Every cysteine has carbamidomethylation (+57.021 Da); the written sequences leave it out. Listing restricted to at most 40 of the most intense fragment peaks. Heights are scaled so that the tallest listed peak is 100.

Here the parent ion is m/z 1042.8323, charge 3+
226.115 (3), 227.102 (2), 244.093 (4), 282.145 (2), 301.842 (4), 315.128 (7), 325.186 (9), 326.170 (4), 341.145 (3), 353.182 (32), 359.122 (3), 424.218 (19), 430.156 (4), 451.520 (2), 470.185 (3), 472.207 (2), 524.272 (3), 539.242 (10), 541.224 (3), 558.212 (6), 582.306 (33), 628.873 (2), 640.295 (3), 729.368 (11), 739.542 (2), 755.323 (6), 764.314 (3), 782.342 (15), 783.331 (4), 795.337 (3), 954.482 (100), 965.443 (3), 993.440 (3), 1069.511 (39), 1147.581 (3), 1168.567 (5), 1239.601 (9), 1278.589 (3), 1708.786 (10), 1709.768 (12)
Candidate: [-17.0265]-QIGAADQDLPTPDLPENEAVDPQFPFYR - 90%
PTMs: cyclisation to pyroglutamate on the N-terminus; Monoisotopic mass: 3125.4618 Da; Error: +4.2 ppm; Matched intensity: 86%; Backbone bonds with an ion: 12 of 27; Measured neutral mass: 3125.475 Da
Fragment ions:
226.115 3 unknown
227.102 2 int PE
244.093 4 int DQ
282.145 2 b3
301.842 4 unknown
315.128 7 int ADQ
325.186 9 a4
326.170 4 int DLP
341.145 3 int PEN
353.182 32 b4
359.122 3 int DQD
424.218 19 b5
430.156 4 int ADQD
451.520 2 unknown
470.185 3 int PENE
472.207 2 unknown
524.272 3 int PTPDL
539.242 10 b6
541.224 3 int PENEA
558.212 6 unknown
582.306 33 y4
628.873 2 unknown
640.295 3 int PENEAV
729.368 11 y5
739.542 2 unknown
755.323 6 unknown
764.314 3 b8-H2O
782.342 15 b8
783.331 4 unknown
795.337 3 unknown
954.482 100 y7
965.443 3 unknown
993.440 3 unknown
1069.511 39 y8
1147.581 3 unknown
1168.567 5 y9
1239.601 9 y10
1278.589 3 unknown
1708.786 10 y14
1709.768 12 unknown

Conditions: Taxonomy: Sordaria macrospora. The sample: strain: R19027 (wild type); genotype: wild type; genome: PRJNA391581; material: mycelium; time: 7 days; medium: BMM liquid medium; method: trypsin digestion, pH 8. Peptides were generated by digestion with trypsin.